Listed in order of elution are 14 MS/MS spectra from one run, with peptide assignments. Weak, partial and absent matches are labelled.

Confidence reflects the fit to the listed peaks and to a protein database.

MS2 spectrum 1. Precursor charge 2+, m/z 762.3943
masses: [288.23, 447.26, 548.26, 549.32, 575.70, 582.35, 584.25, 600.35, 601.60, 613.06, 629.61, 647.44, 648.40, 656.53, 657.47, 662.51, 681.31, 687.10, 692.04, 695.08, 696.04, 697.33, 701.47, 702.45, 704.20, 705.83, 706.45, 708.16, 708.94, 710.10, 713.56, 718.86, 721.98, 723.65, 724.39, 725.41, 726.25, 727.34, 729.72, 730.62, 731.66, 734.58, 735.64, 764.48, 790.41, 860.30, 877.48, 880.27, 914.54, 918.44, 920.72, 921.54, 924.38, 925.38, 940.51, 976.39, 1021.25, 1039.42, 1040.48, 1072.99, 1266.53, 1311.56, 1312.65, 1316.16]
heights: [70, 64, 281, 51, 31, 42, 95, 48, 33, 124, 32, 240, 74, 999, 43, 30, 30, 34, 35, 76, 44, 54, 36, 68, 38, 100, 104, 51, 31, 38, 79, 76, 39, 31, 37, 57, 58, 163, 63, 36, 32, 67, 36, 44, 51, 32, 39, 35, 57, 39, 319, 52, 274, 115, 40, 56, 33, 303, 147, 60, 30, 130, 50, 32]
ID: IVSGKDYNVTANSR
Match confidence: 99%
Bonds covered: 9 of 13
Order taken from the database: Y7-N8, A11-R14
Annotated peaks: 447.26 (y4); 548.26 (y5); 549.32 (y5 13C); 582.35 (b6-H2O); 584.25 (y10^2); 600.35 (b6); 613.06 (y11^2); 647.44 (y6 or y12-H2O^2); 656.53 (y12^2); 705.83 (y13^2); 860.30 (b8-NH3); 877.48 (b8); 924.38 (y8); 925.38 (y8 13C); 976.39 (b9); 1039.42 (y9); 1040.48 (y9 13C); 1311.56 (y12); 1312.65 (y12 13C)

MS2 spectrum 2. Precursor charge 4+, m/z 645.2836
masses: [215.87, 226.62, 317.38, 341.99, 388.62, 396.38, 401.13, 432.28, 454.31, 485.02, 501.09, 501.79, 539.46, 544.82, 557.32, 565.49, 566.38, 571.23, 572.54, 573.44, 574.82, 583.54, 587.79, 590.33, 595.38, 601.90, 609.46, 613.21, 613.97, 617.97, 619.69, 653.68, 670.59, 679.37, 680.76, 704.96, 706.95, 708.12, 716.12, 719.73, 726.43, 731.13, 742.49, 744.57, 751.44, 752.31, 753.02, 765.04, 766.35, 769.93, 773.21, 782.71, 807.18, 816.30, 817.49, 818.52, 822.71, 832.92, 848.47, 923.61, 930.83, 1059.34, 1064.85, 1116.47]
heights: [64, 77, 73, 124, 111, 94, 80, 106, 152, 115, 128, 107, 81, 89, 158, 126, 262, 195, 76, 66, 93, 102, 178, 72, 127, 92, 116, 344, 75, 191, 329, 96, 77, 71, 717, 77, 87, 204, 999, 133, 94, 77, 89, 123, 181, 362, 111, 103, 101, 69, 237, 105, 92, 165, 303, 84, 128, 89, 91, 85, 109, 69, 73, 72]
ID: EDKEESDDEAAVEEEEDEKKPK
Match confidence: 90%
Bonds covered: 6 of 21
Order taken from the database: D2-S6, D7-E9, V12-E16, D17-K22
Annotated peaks: 539.46 (b9^2); 574.82 (b10^2); 613.21 (b5-H2O); 680.76 (y11^2); 716.12 (y12^2); 726.43 (y6-H2O); 744.57 (y6); 751.44 (y13^2); 816.30 (b7-NH3 or y14^2); 817.49 (y21^3); 930.83 (y16^2); 1059.34 (b9-H2O)

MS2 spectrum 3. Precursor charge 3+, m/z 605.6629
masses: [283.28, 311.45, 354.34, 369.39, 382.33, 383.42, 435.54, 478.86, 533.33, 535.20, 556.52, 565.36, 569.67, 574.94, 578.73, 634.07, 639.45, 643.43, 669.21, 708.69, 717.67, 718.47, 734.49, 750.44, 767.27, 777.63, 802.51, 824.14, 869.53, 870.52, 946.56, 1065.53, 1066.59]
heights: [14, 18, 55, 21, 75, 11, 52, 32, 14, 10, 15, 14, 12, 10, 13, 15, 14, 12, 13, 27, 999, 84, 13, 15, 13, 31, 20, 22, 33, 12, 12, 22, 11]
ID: APNVPAAEPVPESPKGVR
Match confidence: 90%
Bonds covered: 4 of 17
Order taken from the database: A1-P2, N3-V4, P5-E8, P9-V10, P11-R18
Annotated peaks: 354.34 (a4); 382.33 (b4); 383.42 (b4 13C); 435.54 (y8^2); 478.86 (y14^3); 708.69 (y14-H2O^2); 717.67 (y14^2); 824.14 (y16^2); 869.53 (y8); 870.52 (y8 13C); 1065.53 (y10); 1066.59 (y10 13C)

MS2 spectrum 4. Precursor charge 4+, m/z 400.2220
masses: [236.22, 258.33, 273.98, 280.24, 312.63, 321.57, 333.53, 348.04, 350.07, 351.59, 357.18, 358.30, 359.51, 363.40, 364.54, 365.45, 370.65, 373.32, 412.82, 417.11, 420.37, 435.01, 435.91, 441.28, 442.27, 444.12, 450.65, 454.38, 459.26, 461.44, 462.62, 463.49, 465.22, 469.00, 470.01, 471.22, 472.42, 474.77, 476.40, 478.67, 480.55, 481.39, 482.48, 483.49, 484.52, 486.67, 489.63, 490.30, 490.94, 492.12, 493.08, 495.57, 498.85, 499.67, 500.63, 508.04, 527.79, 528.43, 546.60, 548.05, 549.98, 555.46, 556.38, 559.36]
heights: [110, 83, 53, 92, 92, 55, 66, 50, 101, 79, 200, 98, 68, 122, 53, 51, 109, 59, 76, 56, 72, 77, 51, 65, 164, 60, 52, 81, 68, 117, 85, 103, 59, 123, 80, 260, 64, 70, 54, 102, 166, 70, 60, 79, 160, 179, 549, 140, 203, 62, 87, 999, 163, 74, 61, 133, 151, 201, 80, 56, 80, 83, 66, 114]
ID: AEVGEDGGARALLALR
Match confidence: 90%
Bonds covered: 2 of 15
Order taken from the database: A1-G4, E5-G8, A9-R16
Annotated peaks: 357.18 (b4); 442.27 (y8^2)

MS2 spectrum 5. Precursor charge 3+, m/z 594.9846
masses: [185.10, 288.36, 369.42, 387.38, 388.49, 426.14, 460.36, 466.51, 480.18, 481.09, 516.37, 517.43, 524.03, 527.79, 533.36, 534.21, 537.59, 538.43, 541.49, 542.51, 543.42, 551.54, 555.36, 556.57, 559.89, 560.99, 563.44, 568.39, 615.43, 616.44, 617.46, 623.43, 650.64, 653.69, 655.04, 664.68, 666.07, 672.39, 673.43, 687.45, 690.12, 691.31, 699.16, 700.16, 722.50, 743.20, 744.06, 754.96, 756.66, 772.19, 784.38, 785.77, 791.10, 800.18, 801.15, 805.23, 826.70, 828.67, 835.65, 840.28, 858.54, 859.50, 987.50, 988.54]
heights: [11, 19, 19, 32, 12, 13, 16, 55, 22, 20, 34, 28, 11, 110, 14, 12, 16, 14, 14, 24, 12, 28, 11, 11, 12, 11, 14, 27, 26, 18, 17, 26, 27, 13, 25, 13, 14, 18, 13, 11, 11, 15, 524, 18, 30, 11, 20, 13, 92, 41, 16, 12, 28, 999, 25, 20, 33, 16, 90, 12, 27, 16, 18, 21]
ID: LASDPSQSFKVYATLR
Match confidence: 99%
Bonds covered: 7 of 15
Order taken from the database: S6-K10, Y12-R16
Annotated peaks: 387.38 (b4); 388.49 (b4 13C); 527.79 (y14-H2O^3); 623.43 (y5); 650.64 (y11^2); 699.16 (y12^2); 722.50 (y6); 756.66 (y13^2); 791.10 (y14-H2O^2); 800.18 (y14^2); 835.65 (y15^2)

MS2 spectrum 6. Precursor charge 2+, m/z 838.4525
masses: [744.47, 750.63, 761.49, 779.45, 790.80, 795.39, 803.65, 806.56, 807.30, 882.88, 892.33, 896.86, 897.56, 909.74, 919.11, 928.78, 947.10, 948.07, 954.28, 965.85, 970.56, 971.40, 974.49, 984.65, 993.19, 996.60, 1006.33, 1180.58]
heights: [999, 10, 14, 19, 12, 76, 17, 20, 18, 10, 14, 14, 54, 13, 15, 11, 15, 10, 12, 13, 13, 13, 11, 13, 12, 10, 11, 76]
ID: STPPLPWPWSPAALR
Match confidence: 90%
Bonds covered: 4 of 14
Order taken from the database: P3-L5, P6-W7, P8-R15
Annotated peaks: 744.47 (y13^2); 795.39 (y14^2); 897.56 (y8); 1180.58 (y10)

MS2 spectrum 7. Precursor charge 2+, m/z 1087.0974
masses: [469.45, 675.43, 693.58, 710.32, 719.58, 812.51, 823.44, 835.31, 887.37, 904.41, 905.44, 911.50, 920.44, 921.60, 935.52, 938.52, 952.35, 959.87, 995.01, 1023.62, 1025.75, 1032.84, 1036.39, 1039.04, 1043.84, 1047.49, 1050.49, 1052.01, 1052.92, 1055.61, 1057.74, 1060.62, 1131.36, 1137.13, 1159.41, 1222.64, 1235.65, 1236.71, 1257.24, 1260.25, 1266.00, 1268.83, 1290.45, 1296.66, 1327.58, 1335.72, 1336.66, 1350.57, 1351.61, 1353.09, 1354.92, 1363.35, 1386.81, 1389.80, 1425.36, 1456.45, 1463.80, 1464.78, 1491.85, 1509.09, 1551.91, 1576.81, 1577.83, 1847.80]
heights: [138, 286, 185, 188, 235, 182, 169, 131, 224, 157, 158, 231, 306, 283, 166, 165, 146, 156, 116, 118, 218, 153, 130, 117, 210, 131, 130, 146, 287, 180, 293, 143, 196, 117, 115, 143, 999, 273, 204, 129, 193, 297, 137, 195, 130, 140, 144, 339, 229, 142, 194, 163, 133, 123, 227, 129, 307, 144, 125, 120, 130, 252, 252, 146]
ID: QLNLKLLDNWDTLASTLSK
Match confidence: 90%
Bonds covered: 7 of 18
Order taken from the database: Q1-L4, N9-W10, D11-T12, L13-K19
Annotated peaks: 469.45 (b4); 693.58 (b6-NH3); 710.32 (b6); 719.58 (y7); 823.44 (b7); 920.44 (b8-H2O); 935.52 (y9); 938.52 (b8); 1235.65 (y11); 1236.71 (y11 13C); 1335.72 (b11-H2O); 1336.66 (b11-NH3); 1350.57 (y12); 1351.61 (y12 13C); 1463.80 (y13); 1464.78 (y13 13C); 1576.81 (y14); 1577.83 (y14 13C)

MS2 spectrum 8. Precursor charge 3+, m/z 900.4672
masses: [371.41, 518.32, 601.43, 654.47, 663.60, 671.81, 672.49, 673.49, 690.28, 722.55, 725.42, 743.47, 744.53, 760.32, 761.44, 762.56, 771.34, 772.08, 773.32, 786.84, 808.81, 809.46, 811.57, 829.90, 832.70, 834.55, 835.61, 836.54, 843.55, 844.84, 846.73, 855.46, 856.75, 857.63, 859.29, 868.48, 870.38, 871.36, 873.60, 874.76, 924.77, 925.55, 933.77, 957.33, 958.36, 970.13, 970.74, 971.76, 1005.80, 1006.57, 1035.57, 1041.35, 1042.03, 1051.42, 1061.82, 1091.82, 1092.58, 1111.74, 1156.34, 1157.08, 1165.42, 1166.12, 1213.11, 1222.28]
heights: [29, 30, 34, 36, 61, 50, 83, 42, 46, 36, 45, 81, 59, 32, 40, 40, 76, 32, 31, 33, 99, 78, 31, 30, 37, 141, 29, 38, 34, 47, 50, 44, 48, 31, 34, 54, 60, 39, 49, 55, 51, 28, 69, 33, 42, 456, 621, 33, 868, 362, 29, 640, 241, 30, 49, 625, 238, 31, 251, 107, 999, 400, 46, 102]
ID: GSLLFTAAPLEEERFGFPAFSGISR
Match confidence: 90%
Bonds covered: 6 of 24
Order taken from the database: G1-L4, P9-F17, P18-R25
Annotated peaks: 371.41 (b4); 518.32 (b5); 601.43 (b6-H2O); 672.49 (b7-H2O); 673.49 (b7-H2O 13C); 690.28 (b7); 743.47 (b8-H2O); 761.44 (b8); 808.81 (y22-H2O^3); 834.55 (y8); 835.61 (y8 13C); 970.13 (y17^2); 1005.80 (y18^2); 1041.35 (y19^2); 1091.82 (y20^2); 1156.34 (y21-H2O^2); 1165.42 (y21^2)

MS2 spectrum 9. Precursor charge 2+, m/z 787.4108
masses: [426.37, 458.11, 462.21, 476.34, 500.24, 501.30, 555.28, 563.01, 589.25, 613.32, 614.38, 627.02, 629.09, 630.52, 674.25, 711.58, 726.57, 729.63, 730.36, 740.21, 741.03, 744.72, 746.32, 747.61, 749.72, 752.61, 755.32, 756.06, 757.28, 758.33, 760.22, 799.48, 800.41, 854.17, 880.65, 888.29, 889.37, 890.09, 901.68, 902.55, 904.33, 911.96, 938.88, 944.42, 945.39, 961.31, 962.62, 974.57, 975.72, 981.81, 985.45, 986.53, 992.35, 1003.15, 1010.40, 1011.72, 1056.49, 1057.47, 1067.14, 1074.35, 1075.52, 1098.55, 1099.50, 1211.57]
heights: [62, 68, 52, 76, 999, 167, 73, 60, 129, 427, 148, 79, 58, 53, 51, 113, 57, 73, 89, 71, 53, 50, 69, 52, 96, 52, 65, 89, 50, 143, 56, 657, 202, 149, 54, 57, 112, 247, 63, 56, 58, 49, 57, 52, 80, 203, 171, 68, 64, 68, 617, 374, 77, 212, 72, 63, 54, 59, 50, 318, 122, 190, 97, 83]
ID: M[Oxidation]QSLLWWLPVER
Match confidence: 99%
Bonds covered: 6 of 11
Order taken from the database: M1-S3, P9-R12
Annotated peaks: 458.11 (b4-H2O); 500.24 (y4); 501.30 (y4 13C); 589.25 (b5); 613.32 (y5); 614.38 (y5 13C); 758.33 (b6-NH3); 799.48 (y6); 800.41 (y6 13C); 944.42 (b7-NH3); 961.31 (b7); 985.45 (y7); 986.53 (y7 13C); 1056.49 (b8-H2O); 1057.47 (b8-NH3); 1074.35 (b8); 1075.52 (b8 13C); 1098.55 (y8); 1099.50 (y8 13C); 1211.57 (y9)

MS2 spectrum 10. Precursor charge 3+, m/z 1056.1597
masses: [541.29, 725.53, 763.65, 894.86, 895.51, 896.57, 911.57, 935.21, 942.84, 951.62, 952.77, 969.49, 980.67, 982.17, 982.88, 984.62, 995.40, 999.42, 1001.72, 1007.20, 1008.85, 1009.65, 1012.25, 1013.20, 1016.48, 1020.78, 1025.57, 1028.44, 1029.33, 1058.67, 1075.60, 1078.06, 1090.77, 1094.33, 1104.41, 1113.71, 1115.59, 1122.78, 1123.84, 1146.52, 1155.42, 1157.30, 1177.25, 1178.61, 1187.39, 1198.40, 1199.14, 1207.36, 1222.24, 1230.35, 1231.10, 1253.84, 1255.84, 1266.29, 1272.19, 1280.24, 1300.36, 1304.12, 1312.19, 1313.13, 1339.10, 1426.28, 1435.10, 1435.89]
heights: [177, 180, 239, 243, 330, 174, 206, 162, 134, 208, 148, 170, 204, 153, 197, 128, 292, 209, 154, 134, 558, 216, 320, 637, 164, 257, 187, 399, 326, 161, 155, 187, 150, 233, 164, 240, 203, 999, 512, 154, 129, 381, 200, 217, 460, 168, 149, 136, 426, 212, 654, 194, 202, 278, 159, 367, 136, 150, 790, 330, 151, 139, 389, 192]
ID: ALIDMYSEGVADLGEM[Oxidation]IM[Oxidation]HFPLC[Carbamidomethyl]PPAEK
Match confidence: 99%
Bonds covered: 12 of 27
Order taken from the database: A1-I3, D4-M5, Y6-S7, V10-A11, G14-H19, L22-C23, P24-K28
Annotated peaks: 541.29 (y5); 894.86 (y15^2); 911.57 (y8); 951.62 (y16^2); 1008.85 (y17^2); 1058.67 (y9); 1094.33 (y19^2); 1122.78 (y20^2); 1177.25 (b21^2); 1187.39 (y21^2); 1312.19 (y23^2); 1435.10 (y25^2)

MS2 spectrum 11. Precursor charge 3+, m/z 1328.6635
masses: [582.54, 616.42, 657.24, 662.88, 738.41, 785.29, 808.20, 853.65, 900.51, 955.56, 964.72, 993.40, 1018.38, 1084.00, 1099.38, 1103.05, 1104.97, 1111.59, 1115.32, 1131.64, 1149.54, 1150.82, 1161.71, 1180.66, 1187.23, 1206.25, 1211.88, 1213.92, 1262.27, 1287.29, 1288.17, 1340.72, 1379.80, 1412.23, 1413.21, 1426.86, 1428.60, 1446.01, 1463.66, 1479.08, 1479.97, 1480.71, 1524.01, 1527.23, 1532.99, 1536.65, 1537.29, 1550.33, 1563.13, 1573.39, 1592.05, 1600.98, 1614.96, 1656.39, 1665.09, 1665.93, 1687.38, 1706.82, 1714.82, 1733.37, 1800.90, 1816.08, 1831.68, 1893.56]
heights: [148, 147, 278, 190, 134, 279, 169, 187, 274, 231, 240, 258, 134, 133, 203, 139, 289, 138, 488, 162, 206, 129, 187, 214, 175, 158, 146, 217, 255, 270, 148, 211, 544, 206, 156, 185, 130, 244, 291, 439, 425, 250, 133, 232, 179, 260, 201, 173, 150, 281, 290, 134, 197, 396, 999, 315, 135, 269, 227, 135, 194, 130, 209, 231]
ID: IDEAQVEQDAQALFQAGELKWGTDEEKFITIFGTR
Match confidence: 90%
Bonds covered: 12 of 34
Order taken from the database: I1-Q5, Q11-L13, A16-L19, W21-D24, E25-R35
Annotated peaks: 785.29 (b7); 900.51 (y15^2); 964.72 (y16^2); 1084.00 (b20-H2O^2); 1099.38 (b10); 1149.54 (y20^2); 1213.92 (y21^2); 1287.29 (y22^2); 1340.72 (y11); 1479.08 (y26^2); 1536.65 (y27^2); 1665.09 (y29^2); 1687.38 (b30-H2O^2); 1714.82 (y30^2)

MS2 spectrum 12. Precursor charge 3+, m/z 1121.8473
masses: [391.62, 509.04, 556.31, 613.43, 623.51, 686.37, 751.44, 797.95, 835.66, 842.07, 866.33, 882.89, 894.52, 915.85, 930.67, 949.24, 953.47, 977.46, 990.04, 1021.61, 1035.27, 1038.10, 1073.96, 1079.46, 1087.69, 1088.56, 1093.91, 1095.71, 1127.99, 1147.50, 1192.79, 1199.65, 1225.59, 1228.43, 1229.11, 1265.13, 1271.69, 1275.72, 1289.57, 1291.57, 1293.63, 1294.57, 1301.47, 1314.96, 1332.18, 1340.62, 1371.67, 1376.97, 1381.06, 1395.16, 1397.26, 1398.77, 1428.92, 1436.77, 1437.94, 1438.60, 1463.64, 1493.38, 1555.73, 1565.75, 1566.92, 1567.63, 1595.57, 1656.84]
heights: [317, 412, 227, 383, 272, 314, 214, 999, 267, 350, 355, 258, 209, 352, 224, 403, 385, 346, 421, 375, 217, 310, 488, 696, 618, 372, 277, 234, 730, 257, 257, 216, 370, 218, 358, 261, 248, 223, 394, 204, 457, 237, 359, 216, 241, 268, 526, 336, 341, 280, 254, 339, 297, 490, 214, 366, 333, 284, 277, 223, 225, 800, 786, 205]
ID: DLYLASVFHATAFEWDTDGNPFDQDIYGR
Match confidence: 90%
Bonds covered: 12 of 28
Order taken from the database: D1-V7, H9-T11, W15-N20, P21-F22, I26-G28
Annotated peaks: 623.51 (y5); 751.44 (y6); 866.33 (y7); 1038.10 (y17^2); 1073.96 (y18^2); 1127.99 (b20^2); 1228.43 (y21^2); 1271.69 (b12-H2O); 1289.57 (b12); 1301.47 (y22^2); 1428.92 (b25^2); 1436.77 (b13); 1437.94 (b13 13C); 1565.75 (b14); 1595.57 (b28^2)

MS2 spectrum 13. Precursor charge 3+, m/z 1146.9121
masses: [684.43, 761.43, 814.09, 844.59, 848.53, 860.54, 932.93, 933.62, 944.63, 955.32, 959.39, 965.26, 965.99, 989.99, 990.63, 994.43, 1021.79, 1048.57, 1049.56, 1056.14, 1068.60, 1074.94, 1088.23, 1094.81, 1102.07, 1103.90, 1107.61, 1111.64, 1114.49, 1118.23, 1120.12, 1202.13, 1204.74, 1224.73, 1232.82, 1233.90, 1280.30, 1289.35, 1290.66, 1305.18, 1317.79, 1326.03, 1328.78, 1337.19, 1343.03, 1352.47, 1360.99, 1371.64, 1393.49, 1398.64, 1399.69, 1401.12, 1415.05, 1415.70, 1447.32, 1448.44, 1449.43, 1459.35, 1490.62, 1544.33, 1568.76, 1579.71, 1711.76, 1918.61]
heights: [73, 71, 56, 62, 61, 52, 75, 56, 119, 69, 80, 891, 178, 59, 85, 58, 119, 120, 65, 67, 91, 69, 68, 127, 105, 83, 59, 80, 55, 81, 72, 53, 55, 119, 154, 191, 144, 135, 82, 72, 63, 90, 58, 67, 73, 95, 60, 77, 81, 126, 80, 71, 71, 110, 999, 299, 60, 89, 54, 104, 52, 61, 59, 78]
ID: [Gln->pyro-Glu]-QGQYSPM[Oxidation]AIEEQVAVIYAGVRGYLDKLEPSK
Match confidence: 60%
Alternative assignments: other, probability 40%
Annotated peaks: 684.43 (y6-NH3); 848.53 (y15^2); 965.26 (y26^3); 1048.57 (y28^3); 1094.81 (y20-H2O^2); 1103.90 (y20^2); 1232.82 (y22^2); 1280.30 (y23-H2O^2); 1289.35 (y23^2); 1398.64 (y25^2)

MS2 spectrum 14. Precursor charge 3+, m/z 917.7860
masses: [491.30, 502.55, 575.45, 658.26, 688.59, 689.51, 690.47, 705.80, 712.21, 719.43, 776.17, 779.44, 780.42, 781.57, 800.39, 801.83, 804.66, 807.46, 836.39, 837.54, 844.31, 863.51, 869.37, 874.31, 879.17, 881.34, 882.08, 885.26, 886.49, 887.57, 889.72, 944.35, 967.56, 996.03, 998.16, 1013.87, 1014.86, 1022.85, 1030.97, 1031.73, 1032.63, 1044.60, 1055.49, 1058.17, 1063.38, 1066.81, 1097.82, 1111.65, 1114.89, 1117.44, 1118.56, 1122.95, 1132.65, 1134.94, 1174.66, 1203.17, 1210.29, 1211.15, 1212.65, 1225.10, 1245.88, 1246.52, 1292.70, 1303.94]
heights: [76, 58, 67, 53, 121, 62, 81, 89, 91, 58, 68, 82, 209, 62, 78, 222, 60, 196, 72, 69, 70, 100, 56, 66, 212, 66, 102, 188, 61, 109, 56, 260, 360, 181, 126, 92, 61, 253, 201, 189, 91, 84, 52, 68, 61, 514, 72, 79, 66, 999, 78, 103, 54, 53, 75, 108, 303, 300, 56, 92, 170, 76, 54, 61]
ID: FNAWTAQTNSASEWLQIDLGSQKR
Match confidence: 90%
Bonds covered: 9 of 23
Order taken from the database: F1-N2, W4-T5, Q7-A11, S12-L15, Q16-D18, G20-Q22, K23-R24
Annotated peaks: 575.45 (y5); 688.59 (y6); 689.51 (y6 13C); 780.42 (y13^2); 1030.97 (y18^2); 1044.60 (y9); 1066.81 (y19^2); 1117.44 (b20^2 or y20^2); 1210.29 (y21^2); 1225.10 (b22^2); 1245.88 (y22^2)

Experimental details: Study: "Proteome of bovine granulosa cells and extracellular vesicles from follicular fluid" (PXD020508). Sample from Bos taurus. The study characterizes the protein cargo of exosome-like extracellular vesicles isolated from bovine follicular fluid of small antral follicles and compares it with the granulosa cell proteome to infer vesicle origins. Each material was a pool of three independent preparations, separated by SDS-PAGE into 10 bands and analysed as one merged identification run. Recorded for this sample: material: granulosa cells; setting: small antral follicles 3-6 mm; extract: SDS-PAGE 10 bands, in-gel trypsin digest. The proteins underwent trypsin digestion. Instrument of acquisition: LTQ Orbitrap Velos. Low-resolution MS/MS; allow 0.5 m/z on fragment masses.